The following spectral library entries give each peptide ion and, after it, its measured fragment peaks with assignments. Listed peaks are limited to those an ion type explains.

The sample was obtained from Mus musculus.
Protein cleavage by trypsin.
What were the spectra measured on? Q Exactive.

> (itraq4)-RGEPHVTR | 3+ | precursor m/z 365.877
```
110.07(10000) "imm(H)"
145.11(1739) "cleaved tag"
158.09(1410) "y1-NH3"
175.12(4167) "y1"
244.14(1141) "b3++"
256.65(2049) "y4++"
259.14(599) "y2-NH3"
276.17(1457) "y2"
292.67(824) "b4++"
375.23(3027) "y3"
459.28(938) "a3"
470.25(956) "b3-NH3"
487.28(785) "b3"
512.29(1016) "y4"
584.33(503) "b4"
```
ID confidence: 95%

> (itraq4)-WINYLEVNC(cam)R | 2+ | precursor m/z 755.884
```
112.09(806) "imm(R-NH3)"
136.08(2090) "imm(Y)"
145.11(7777) "cleaved tag"
158.09(1549) "y1-NH3"
159.09(937) "imm(W)"
175.12(10000) "y1"
228.13(1203) "internal IN"
243.13(1336) "internal LE"
250.12(1438) "internal NY-CO"
275.08(988) "internal NC(cam)"
277.15(760) "internal YL"
278.11(1676) "internal NY"
303.19(2277) "a1"
318.12(2785) "y2-NH3"
331.19(9756) "b1"
335.15(1773) "y2"
391.20(3424) "internal INY"
406.20(884) "internal YLE"
432.17(3629) "y3-NH3"
444.27(1648) "b2"
449.19(1844) "y3"
520.24(1874) "internal NYLE"
530.32(748) "a3"
531.24(895) "y4-NH3"
548.26(5730) "y4"
558.32(4446) "b3"
677.30(3188) "y5"
693.39(1822) "a4"
721.38(2752) "b4"
790.39(4386) "y6"
834.46(959) "b5"
953.45(4285) "y7"
1050.47(2159) "y8-NH3"
1067.49(8999) "y8"
1180.58(8296) "y9"
```
ID confidence: 99%